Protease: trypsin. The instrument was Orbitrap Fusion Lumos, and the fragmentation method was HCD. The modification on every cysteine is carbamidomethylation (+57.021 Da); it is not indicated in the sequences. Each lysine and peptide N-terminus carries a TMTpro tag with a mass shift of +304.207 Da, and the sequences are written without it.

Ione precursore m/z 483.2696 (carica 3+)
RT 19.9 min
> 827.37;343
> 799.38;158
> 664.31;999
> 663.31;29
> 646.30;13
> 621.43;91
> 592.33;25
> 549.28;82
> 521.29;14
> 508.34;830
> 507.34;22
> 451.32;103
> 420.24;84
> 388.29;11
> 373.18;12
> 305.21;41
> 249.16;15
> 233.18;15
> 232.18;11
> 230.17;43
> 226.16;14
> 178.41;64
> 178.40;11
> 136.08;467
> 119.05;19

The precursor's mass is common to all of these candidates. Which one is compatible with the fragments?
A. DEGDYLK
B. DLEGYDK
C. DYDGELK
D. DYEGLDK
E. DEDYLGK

Choose E, DEDYLGK. Tally of matched b and y ions: 4 for A, 3 for B, 3 for C, 3 for D and 8 for E.

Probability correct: 0.99
Explained peaks: y(1) (451.32), y(1)++ (226.16), y(2) (508.34), y(3) (621.43), b(1) (420.24), b(2) (549.28), b(3) (664.31), b(4) (827.37), b(3)-H2O (646.30), a(2) (521.29), a(4) (799.38), immonium Y (136.08), whole tag (305.21)